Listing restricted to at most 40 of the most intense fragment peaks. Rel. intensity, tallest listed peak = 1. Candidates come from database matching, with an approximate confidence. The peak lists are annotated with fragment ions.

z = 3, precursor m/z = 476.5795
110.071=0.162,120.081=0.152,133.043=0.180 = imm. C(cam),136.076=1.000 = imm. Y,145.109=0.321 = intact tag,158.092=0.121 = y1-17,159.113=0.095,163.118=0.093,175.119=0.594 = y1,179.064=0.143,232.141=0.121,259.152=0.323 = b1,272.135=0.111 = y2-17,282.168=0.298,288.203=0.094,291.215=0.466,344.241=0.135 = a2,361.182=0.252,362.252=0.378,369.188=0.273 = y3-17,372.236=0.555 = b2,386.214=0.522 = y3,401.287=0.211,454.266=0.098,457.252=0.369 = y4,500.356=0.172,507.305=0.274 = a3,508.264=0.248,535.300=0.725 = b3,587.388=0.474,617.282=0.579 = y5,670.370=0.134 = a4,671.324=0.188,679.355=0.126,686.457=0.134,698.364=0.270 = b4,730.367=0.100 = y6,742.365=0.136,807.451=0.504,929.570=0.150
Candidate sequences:
1) [iTRAQ4plex]-NIYYLC[Carbamidomethyl]APNR - 99%
Precursor error: +1.2 ppm | Matched intensity: 58% | Source protein: Heat shock protein 75 kDa, mitochondrial (Trap1, Q9CQN1) | Residues: 498-507 | Order not fixed by the main ion series: P8-N9

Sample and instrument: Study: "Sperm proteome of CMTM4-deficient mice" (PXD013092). Organism(s): Mus musculus. The sample: material: sperm; itraq mix: Cmtm4 knockout and wild type. Digest: trypsin. Which instrument? Q Exactive.